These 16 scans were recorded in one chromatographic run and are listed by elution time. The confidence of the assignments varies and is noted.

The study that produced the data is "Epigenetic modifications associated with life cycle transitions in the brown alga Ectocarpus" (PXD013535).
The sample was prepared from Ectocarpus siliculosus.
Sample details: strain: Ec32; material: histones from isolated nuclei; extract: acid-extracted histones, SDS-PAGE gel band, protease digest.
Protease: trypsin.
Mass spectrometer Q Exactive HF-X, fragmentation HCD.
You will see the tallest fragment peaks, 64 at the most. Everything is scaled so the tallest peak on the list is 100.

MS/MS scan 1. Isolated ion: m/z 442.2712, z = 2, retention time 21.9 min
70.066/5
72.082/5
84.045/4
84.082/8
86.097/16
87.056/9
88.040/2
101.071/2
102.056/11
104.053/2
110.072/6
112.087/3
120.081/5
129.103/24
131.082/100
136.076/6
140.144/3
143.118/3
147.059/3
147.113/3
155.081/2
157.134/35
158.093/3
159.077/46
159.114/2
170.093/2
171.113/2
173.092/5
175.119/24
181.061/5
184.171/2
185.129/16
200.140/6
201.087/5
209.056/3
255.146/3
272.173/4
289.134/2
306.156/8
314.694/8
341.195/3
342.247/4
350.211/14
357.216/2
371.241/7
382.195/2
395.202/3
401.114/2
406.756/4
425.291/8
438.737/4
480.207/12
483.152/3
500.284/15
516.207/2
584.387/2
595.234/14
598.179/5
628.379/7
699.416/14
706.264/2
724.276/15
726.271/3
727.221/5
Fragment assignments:
* 175.119 = y(1) +R
* 272.173 = y(2) +P
* 371.241 = y(3) +V
* 500.284 = y(4) +E
* 628.379 = y(5) +K
* 314.694 = y(5)²⁺
* 699.416 = y(6) +A
* 350.211 = y(6)²⁺
* 406.756 = y(7)²⁺ +I
* 185.129 = b(2) +AI
* 158.093 = y(1)-NH3
* 255.146 = y(2)-NH3
* 157.134 = a(2)
* 357.216 = int. KEV
* 70.066 = Imm-P
* 72.082 = Imm-V
* 84.045 = Imm-E-H2O
* 84.082 = Imm-K-NH3
* 86.097 = Imm-L/I
* 102.056 = Imm-E
* 112.087 = Imm-R-NH3
Top hit: AIAKEVPR
Estimated confidence: near certain, 99%

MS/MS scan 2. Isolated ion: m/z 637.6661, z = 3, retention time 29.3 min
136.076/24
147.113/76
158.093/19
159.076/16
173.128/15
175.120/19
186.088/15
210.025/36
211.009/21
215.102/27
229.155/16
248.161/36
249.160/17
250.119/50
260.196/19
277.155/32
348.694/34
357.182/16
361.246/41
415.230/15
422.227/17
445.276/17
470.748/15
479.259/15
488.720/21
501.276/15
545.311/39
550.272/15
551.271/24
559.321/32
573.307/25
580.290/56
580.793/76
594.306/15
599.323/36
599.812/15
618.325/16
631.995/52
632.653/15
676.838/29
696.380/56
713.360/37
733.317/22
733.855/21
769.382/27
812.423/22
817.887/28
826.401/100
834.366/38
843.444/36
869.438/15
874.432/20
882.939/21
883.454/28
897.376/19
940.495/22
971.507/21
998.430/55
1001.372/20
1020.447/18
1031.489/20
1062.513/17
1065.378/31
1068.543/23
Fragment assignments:
* 147.113 = y(1) +K
* 260.196 = y(2) +I
* 445.276 = y(4) +AN
* 559.321 = y(5) +N
* 696.380 = y(6) +H
* 348.694 = y(6)²⁺
* 843.444 = y(7) +F
* 422.227 = y(7)²⁺
* 971.507 = y(8) +Q
* 599.812 = y(10)²⁺ +VQ
* 599.323 = y(15)³⁺
* 501.276 = b(4)
* 713.360 = b(6) +PD
* 357.182 = b(6)²⁺
* 812.423 = b(7) +V
* 940.495 = b(8) +Q
* 470.748 = b(8)²⁺
* 1068.543 = b(9) +Q
* 676.838 = b(11)²⁺ +FH
* 733.855 = b(12)²⁺ +N
* 769.382 = b(13)²⁺ +A
* 826.401 = b(14)²⁺ +N
* 882.939 = b(15)²⁺ +I
* 817.887 = b(14)-NH3²⁺
* 874.432 = b(15)-NH3²⁺
* 631.995 = precursor-NH3³⁺
* 158.093 = int. NA-CO
* 186.088 = int. NA
* 215.102 = int. DV
Top hit: DTKRPDVQQFHNANIK
Estimated confidence: near certain, 99%

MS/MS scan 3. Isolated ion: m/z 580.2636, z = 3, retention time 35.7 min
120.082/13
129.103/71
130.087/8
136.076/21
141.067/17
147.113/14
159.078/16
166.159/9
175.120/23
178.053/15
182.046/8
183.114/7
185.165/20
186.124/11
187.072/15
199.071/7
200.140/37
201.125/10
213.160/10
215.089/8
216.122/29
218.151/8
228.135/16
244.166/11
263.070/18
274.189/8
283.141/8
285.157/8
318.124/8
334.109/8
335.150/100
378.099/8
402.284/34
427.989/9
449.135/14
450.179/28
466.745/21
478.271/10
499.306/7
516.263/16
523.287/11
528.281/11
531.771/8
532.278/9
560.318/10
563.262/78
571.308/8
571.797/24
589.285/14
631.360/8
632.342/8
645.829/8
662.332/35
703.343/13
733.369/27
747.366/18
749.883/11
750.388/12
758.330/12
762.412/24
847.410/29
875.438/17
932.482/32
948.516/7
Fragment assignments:
* 175.120 = y(1) +R
* 335.150 = y(2) +C[Carbamidomethyl]
* 450.179 = y(3) +D
* 563.262 = y(4) +I
* 662.332 = y(5) +V
* 733.369 = y(6) +A
* 847.410 = y(7) +N
* 531.771 = y(9)²⁺ +SK
* 589.285 = y(10)²⁺ +D
* 645.829 = y(11)²⁺ +I
* 703.343 = y(12)²⁺ +D
* 187.072 = b(2) +AD
* 334.109 = b(3) +M[Oxidation]
* 449.135 = b(4) +D
* 318.124 = y(2)-NH3
* 159.078 = a(2)
* 285.157 = int. NAV
* 378.099 = int. DM[Oxidation]D
Top hit: ADM[Oxidation]DIDSKNAVIDC[Carbamidomethyl]R
Estimated confidence: near certain, 99%

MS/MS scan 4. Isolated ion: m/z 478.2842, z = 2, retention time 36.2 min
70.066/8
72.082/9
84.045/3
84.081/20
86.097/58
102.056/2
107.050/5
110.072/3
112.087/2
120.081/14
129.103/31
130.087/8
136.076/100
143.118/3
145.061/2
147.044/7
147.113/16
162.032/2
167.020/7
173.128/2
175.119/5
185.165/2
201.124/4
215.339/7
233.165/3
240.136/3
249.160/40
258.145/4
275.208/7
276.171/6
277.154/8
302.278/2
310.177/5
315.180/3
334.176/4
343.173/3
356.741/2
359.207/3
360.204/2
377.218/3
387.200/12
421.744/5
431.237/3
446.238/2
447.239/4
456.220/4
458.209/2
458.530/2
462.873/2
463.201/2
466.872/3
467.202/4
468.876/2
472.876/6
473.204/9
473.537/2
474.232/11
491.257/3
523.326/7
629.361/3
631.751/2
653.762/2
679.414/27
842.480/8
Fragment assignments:
* 147.113 = y(1) +K
* 275.208 = y(2) +K
* 523.326 = y(4) +TF
* 679.414 = y(6) +GV
* 842.480 = y(7) +Y
* 421.744 = y(7)²⁺
* 277.154 = b(2) +LY
* 334.176 = b(3) +G
* 129.103 = y(1)-H2O
* 130.087 = y(1)-NH3
* 249.160 = a(2)
* 173.128 = int. VT-CO
* 201.124 = int. VT
* 240.136 = int. GVT-H2O
* 258.145 = int. GVT
* 276.171 = int. FK
* 359.207 = int. TFK-H2O
* 377.218 = int. TFK
* 72.082 = Imm-V
* 84.081 = Imm-K-NH3
* 86.097 = Imm-L/I
* 120.081 = Imm-F
* 136.076 = Imm-Y
Top hit: LYGVTFKK
Estimated confidence: near certain, 99%

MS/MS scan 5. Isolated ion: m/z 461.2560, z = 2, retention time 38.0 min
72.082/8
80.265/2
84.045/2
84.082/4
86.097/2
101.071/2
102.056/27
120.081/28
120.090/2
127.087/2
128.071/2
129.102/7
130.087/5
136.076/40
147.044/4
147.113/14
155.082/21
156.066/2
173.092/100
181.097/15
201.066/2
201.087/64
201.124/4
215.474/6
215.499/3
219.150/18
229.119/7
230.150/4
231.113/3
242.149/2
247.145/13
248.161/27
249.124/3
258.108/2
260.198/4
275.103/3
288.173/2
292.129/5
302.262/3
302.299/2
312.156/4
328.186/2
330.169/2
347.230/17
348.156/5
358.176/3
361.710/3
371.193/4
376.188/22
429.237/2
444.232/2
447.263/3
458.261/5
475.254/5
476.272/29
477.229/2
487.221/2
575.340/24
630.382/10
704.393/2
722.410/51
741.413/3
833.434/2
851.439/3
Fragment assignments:
* 147.113 = y(1) +K
* 260.198 = y(2) +I
* 630.382 = y(5) +LQE
* 292.129 = b(2) +YQ
* 129.102 = y(1)-H2O
* 130.087 = y(1)-NH3
* 741.413 = y(6)-NH3
* 275.103 = b(2)-NH3
* 84.045 = Imm-E-H2O
* 84.082 = Imm-K-NH3
* 86.097 = Imm-L/I
* 101.071 = Imm-Q
* 102.056 = Imm-E
* 136.076 = Imm-Y
Top hit: YQLQEIK
Estimated confidence: likely, 70%
Other possibilities: none of these, long shot, 30%

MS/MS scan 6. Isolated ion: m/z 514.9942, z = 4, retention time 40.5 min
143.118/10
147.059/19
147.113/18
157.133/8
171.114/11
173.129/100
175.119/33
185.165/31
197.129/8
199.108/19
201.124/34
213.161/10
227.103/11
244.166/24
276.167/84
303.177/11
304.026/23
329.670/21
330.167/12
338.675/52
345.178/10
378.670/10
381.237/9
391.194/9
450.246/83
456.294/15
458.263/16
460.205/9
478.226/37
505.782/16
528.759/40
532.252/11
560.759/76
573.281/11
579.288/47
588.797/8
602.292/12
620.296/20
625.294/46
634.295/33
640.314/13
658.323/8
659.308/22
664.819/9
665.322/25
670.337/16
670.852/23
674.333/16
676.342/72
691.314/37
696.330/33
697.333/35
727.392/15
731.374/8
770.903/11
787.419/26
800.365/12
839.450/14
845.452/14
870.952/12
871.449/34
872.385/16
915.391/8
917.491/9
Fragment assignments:
* 175.119 = y(1) +R
* 303.177 = y(2) +Q
* 450.246 = y(3) +F
* 579.288 = y(4) +E
* 676.342 = y(5) +P
* 338.675 = y(5)²⁺
* 478.226 = y(17)⁴⁺
* 560.759 = b(11)²⁺
* 634.295 = b(12)²⁺ +F
* 691.314 = b(13)²⁺ +N
* 329.670 = y(5)-H2O²⁺
* 625.294 = b(12)-H2O²⁺
Top hit: FGDKK[Methyl]M[Oxidation]GPGGDFNPEFQR
Estimated confidence: toss-up, 45%
Other possibilities: FGDK[Methyl]KM[Oxidation]GPGGDFNPEFQR, toss-up, 45%
Too few site-determining ions to place the modification firmly.

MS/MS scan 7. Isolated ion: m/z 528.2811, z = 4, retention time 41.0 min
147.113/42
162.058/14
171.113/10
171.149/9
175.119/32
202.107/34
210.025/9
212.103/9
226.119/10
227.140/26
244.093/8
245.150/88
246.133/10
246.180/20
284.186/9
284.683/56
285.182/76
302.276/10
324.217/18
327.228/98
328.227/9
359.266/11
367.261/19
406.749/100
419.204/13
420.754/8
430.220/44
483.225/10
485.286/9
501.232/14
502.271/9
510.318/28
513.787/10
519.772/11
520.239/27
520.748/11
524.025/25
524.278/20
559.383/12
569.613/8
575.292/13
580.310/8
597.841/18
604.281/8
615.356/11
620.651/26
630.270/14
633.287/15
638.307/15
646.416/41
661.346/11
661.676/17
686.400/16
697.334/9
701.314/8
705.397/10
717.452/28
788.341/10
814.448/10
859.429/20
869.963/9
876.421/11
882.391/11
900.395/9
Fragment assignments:
* 147.113 = y(1) +K
* 246.180 = y(2) +V
* 359.266 = y(3) +L
* 559.383 = y(5) +SI
* 646.416 = y(6) +S
* 717.452 = y(7) +A
* 597.841 = y(11)²⁺
* 705.397 = y(13)²⁺ +SK
* 869.963 = y(16)²⁺ +EEA
* 580.310 = y(16)³⁺
* 661.346 = y(19)³⁺ +GGE
* 501.232 = b(5)
* 630.270 = b(6) +E
* 701.314 = b(7) +A
* 788.341 = b(8) +S
* 633.287 = b(12)²⁺
* 697.334 = b(13)²⁺ +K
* 876.421 = b(17)²⁺
* 226.119 = b(3)-NH3
* 483.225 = b(5)-H2O
* 524.025 = precursor-NH3⁴⁺
* 244.093 = int. GGE
* 524.278 = precursor-NH3⁴⁺ iso1
* 661.676 = y(19)³⁺ iso1
Top hit: KGGEEEASKAYDKASSILVK
Estimated confidence: near certain, 99%
Further peaks fit a co-eluting peptide: RFDANFMR, 2+, precursor 528.76. Ions: y(1) 175.119, b(3) 419.204, b(5) 604.281, y(5) 638.307, b(7) 882.391

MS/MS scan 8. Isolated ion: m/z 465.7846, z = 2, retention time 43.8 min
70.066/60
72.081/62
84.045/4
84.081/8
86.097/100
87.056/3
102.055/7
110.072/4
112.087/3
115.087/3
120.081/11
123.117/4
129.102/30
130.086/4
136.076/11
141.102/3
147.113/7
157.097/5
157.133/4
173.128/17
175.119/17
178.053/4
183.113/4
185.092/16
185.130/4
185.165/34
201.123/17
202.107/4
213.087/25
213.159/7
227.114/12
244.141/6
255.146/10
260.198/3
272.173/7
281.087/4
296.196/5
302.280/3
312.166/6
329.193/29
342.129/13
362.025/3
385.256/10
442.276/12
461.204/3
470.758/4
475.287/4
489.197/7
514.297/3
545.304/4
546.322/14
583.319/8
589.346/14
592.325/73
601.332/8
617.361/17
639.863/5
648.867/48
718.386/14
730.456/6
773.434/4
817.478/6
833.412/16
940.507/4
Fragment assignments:
* 147.113 = y(1) +K
* 260.198 = y(2) +L
* 475.287 = y(4) +SQ
* 546.322 = y(5) +A
* 617.361 = y(6) +A
* 817.478 = y(8) +SL
* 201.123 = b(2) +LS
* 129.102 = y(1)-H2O
* 130.086 = y(1)-NH3
* 183.113 = b(2)-H2O
* 296.196 = b(3)-H2O
* 173.128 = a(2)
* 84.045 = Imm-Q-NH3
* 84.081 = Imm-K-NH3
* 86.097 = Imm-L/I
Top hit: LSLAASQLK
Estimated confidence: near certain, 99%
Further peaks fit a co-eluting peptide: VLSRPLESELPR, 3+, precursor 465.94. Ions: y(1) 175.119, b(2) 213.159, y(2) 272.173, y(3) 385.256, y(4) 514.297, y(5) 601.332, y(8) 940.507

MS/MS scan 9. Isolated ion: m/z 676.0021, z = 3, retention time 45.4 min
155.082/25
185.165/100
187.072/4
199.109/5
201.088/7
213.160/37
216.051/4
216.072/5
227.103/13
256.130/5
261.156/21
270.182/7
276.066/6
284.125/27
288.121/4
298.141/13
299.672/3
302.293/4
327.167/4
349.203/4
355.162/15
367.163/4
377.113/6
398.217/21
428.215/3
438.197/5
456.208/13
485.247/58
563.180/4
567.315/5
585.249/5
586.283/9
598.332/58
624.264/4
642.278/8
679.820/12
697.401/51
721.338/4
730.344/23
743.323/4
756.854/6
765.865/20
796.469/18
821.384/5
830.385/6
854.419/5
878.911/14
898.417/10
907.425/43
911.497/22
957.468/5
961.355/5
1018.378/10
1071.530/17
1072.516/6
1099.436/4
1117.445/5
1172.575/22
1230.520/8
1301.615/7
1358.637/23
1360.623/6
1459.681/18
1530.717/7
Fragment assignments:
* 261.156 = y(3) +GGK
* 398.217 = y(4) +H
* 485.247 = y(5) +S
* 598.332 = y(6) +I
* 299.672 = y(6)²⁺
* 697.401 = y(7) +V
* 349.203 = y(7)²⁺
* 796.469 = y(8) +V
* 911.497 = y(9) +D
* 1071.530 = y(10) +C[Carbamidomethyl]
* 1172.575 = y(11) +T
* 1301.615 = y(12) +E
* 1358.637 = y(13) +G
* 679.820 = y(13)²⁺
* 1459.681 = y(14) +T
* 730.344 = y(14)²⁺
* 1530.717 = y(15) +A
* 765.865 = y(15)²⁺
* 830.385 = y(16)²⁺ +E
* 878.911 = y(17)²⁺ +P
* 907.425 = y(18)²⁺ +G
* 213.160 = b(2) +IV
* 270.182 = b(3) +G
* 567.315 = b(6) +PEA
* 854.419 = b(9) +TGE
* 1230.520 = b(12) +TC[Carbamidomethyl]D
* 721.338 = y(14)-H2O²⁺
* 756.854 = y(15)-H2O²⁺
* 821.384 = y(16)-H2O²⁺
* 898.417 = y(18)-H2O²⁺
* 185.165 = a(2)
* 155.082 = int. GP
* 187.072 = int. GE
* 199.109 = int. PE-CO
* 201.088 = int. EA
* 227.103 = int. PE
* 276.066 = int. C[Carbamidomethyl]D
* 284.125 = int. GPE
* 288.121 = int. TGE
* 298.141 = int. PEA
* 355.162 = int. GPEA
* 377.113 = int. TC[Carbamidomethyl]D
* 456.208 = int. PEATG
* 585.249 = int. PEATGE
Top hit: IVGPEATGETC[Carbamidomethyl]DVVISHGGK
Estimated confidence: near certain, 99%

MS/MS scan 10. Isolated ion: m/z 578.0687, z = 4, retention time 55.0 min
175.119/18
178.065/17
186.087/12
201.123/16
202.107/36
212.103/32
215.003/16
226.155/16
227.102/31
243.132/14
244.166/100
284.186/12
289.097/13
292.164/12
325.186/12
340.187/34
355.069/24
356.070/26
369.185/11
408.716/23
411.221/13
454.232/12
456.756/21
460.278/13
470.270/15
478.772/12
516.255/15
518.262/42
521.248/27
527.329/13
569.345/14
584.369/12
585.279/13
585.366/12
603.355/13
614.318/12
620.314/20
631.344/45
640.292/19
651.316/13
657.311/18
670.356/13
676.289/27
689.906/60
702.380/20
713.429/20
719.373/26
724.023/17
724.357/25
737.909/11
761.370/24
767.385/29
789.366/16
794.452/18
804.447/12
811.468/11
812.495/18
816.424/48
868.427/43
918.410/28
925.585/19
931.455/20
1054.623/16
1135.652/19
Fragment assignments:
* 244.166 = y(2) +PK
* 585.366 = y(5) +NKV
* 713.429 = y(6) +Q
* 812.495 = y(7) +V
* 925.585 = y(8) +L
* 1054.623 = y(9) +E
* 584.369 = y(10)²⁺ +L
* 689.906 = y(12)²⁺ +PN
* 460.278 = y(12)³⁺
* 804.447 = y(14)²⁺ +ND
* 292.164 = b(2) +KY
* 518.262 = b(4) +PE
* 631.344 = b(5) +L
* 702.380 = b(6) +A
* 816.424 = b(7) +N
* 408.716 = b(7)²⁺
* 931.455 = b(8) +D
* 226.155 = y(2)-H2O
* 614.318 = b(5)-NH3
* 325.186 = int. PNL
* 340.187 = int. PEL
* 411.221 = int. PELA
* 454.232 = int. PNLE
* 470.270 = int. VQNK
* 640.292 = int. PELAND
Top hit: KYPELANDPNLELVQNKVPK
Estimated confidence: near certain, 99%

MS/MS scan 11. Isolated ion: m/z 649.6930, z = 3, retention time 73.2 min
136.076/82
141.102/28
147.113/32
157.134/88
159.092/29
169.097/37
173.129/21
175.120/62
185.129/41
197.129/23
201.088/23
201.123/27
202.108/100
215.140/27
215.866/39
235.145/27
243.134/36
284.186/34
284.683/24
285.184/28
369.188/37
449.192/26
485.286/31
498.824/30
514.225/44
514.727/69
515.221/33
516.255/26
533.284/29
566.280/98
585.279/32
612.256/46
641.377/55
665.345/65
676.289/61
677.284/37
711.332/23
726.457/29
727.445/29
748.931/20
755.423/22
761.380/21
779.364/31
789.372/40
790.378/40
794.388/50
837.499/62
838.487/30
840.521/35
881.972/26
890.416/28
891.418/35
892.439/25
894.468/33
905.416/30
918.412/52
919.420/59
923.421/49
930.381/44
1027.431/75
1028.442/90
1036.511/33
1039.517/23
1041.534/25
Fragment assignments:
* 147.113 = y(1) +K
* 566.280 = y(6)
* 665.345 = y(7) +V
* 794.388 = y(8) +E
* 923.421 = y(9) +E
* 1036.511 = y(10) +L
* 881.972 = y(16)²⁺
* 185.129 = b(2) +AL
* 159.092 = y(3)-H2O²⁺
* 905.416 = y(9)-H2O
* 157.134 = a(2)
Top hit: ALDKIKELLEEVGSSTSK
Estimated confidence: very likely, 90%

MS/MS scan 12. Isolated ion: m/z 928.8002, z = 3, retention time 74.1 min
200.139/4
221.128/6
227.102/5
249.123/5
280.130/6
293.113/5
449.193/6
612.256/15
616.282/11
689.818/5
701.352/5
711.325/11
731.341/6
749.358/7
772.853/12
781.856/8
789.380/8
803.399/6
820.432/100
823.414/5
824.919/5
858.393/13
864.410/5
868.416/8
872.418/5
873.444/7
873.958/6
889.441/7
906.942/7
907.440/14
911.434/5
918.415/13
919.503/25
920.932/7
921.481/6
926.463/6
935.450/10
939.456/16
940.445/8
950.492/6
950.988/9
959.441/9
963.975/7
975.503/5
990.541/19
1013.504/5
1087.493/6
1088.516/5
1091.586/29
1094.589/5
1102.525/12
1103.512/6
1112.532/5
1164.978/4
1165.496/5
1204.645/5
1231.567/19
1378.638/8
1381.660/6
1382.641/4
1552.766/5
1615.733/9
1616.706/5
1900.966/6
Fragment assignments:
* 820.432 = y(7)
* 919.503 = y(8) +V
* 990.541 = y(9) +A
* 1091.586 = y(10) +T
* 868.416 = b(9)
* 939.456 = b(10) +A
* 1102.525 = b(11) +Y
* 1231.567 = b(12) +E
* 616.282 = b(12)²⁺
* 1378.638 = b(13) +F
* 689.818 = b(13)²⁺
* 803.399 = y(7)-NH3
* 950.492 = y(17)-NH3²⁺
* 731.341 = b(14)-H2O²⁺
* 781.856 = b(15)-H2O²⁺
* 221.128 = int. FT-CO
* 249.123 = int. FT
* 293.113 = int. YE
* 950.988 = y(17)-NH3²⁺ iso1
Top hit: LTGTHSEAAAYEFTTLTAVPGTLNYR
Estimated confidence: very likely, 90%

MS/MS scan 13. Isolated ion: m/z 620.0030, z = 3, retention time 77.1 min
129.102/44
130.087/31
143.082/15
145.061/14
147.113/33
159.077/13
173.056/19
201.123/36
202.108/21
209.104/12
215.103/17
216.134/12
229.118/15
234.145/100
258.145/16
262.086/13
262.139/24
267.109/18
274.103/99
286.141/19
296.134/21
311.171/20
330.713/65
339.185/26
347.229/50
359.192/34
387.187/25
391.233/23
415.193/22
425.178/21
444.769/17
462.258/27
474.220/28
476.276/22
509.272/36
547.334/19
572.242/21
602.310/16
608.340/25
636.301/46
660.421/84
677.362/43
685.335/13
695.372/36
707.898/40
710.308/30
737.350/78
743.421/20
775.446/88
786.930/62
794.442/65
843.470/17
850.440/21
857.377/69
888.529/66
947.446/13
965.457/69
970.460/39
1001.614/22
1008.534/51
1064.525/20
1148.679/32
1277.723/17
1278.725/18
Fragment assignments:
* 147.113 = y(1) +K
* 391.233 = y(3) +PF
* 547.334 = y(4) +R
* 660.421 = y(5) +L
* 330.713 = y(5)²⁺
* 775.446 = y(6) +D
* 888.529 = y(7) +L
* 444.769 = y(7)²⁺
* 1001.614 = y(8) +I
* 1148.679 = y(9) +F
* 1277.723 = y(10) +E
* 707.898 = y(11)²⁺ +H
* 743.421 = y(12)²⁺ +A
* 786.930 = y(13)²⁺ +S
* 843.470 = y(14)²⁺ +L
* 173.056 = b(2) +DG
* 286.141 = b(3) +L
* 710.308 = b(7)
* 857.377 = b(8) +F
* 970.460 = b(9) +I
* 129.102 = y(1)-H2O
* 130.087 = y(1)-NH3
* 145.061 = a(2)
* 258.145 = a(3)
* 296.134 = int. SAH
* 425.178 = int. SAHE
* 1278.725 = y(10) iso1
Top hit: DGLSAHEFILDLRPFK
Estimated confidence: near certain, 99%
Further peaks fit a co-eluting peptide: VPTPNVSVVDLTC[Carbamidomethyl]TLDK, 3+, precursor 619.99. Ions: y(2) 262.139, b(5) 509.272, b(6) 608.340, y(5) 636.301, b(7) 695.372, y(6) 737.350, b(8) 794.442, y(7) 850.440, y(8) 965.457, b(10) 1008.534, y(9) 1064.525

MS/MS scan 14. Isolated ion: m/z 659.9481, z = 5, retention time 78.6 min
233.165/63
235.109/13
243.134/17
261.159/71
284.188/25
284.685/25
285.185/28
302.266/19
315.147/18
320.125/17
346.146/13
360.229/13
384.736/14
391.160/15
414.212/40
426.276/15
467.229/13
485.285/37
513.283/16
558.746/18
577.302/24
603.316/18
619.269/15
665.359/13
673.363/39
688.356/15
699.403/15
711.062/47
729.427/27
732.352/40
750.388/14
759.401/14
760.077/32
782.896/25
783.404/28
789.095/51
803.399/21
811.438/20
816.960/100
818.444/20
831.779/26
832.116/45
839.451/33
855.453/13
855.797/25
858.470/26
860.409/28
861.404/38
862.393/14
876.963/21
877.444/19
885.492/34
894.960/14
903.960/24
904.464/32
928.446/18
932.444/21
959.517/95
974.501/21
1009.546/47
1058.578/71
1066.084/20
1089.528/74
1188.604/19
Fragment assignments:
* 816.960 = y(15)²⁺
* 885.492 = y(16)²⁺ +H
* 1009.546 = y(18)²⁺ +TF
* 673.363 = y(18)³⁺
* 1066.084 = y(19)²⁺ +I
* 711.062 = y(19)³⁺
* 760.077 = y(20)³⁺ +F
* 789.095 = y(21)³⁺ +S
* 831.779 = y(23)³⁺ +GA
* 855.453 = y(24)³⁺ +A
* 603.316 = b(6)
* 732.352 = b(7) +E
* 803.399 = b(8) +A
* 860.409 = b(9) +G
* 876.963 = y(16)-NH3²⁺
* 320.125 = int. GDF
* 391.160 = int. GDFA
* 832.116 = y(23)³⁺ iso1
Top hit: IVGDFAEAGASFITFHPEASPHVDRTLGLIK
Estimated confidence: very likely, 90%

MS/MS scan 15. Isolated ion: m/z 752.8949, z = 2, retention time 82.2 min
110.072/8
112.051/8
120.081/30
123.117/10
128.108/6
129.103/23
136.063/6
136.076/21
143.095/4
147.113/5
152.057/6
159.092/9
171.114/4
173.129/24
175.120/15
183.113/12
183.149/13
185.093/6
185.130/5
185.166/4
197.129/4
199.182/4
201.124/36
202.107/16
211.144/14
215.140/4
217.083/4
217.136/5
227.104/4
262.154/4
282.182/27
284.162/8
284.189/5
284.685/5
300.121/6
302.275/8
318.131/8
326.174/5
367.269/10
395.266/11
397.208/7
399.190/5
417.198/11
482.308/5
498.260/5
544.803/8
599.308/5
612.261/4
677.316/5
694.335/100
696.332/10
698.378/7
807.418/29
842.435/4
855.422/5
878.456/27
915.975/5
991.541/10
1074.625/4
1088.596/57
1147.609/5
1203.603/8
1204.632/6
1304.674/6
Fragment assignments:
* 175.120 = y(1) +R
* 694.335 = y(6)
* 807.418 = y(7) +I
* 878.456 = y(8) +A
* 991.541 = y(9) +L
* 1088.596 = y(10) +P
* 544.803 = y(10)²⁺
* 1304.674 = y(12) +TD
* 201.124 = b(2) +VT
* 417.198 = b(4) +TD
* 698.378 = b(7) +PLA
* 677.316 = y(6)-NH3
* 183.113 = b(2)-H2O
* 284.162 = b(3)-H2O
* 399.190 = b(4)-H2O
* 173.129 = a(2)
* 183.149 = int. PL-CO
* 185.130 = int. LA
* 211.144 = int. PL
* 217.083 = int. TD
* 282.182 = int. PLA
* 300.121 = int. TTD-H2O
* 318.131 = int. TTD
* 326.174 = int. DPL
* 395.266 = int. PLAI
* 397.208 = int. DPLA
* 120.081 = Imm-F
Top hit: VTTDPLAIPFSMGR
Estimated confidence: near certain, 99%

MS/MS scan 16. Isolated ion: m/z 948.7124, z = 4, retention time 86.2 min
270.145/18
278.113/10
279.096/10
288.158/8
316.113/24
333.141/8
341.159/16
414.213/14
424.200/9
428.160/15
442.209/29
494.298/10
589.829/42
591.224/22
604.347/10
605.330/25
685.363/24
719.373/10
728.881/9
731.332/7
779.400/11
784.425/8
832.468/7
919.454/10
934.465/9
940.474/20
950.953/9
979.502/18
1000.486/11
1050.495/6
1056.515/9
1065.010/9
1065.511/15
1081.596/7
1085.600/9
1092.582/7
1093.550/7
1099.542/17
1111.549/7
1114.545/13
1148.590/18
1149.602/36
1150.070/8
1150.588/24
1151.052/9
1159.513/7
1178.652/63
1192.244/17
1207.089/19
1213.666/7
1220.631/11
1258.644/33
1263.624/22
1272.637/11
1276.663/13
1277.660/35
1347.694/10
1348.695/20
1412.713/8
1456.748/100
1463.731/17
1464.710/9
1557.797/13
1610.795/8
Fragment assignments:
* 333.141 = y(3) +DQA
* 1159.513 = b(10)
* 950.953 = b(16)²⁺
* 1000.486 = b(17)²⁺ +V
* 1065.010 = b(18)²⁺ +E
* 1114.545 = b(19)²⁺ +V
* 1150.070 = b(20)²⁺ +A
* 1207.089 = b(21)²⁺ +N
* 1263.624 = b(22)²⁺ +I
* 1412.713 = b(25)²⁺ +KGL
* 1099.542 = b(29)³⁺
* 1192.244 = b(31)³⁺ +YD
* 316.113 = y(3)-NH3
* 1065.511 = b(18)²⁺ iso1
Top hit: NEDEEATEKLYTLVQHVEVANIKGLQTENYDQA
Estimated confidence: very likely, 90%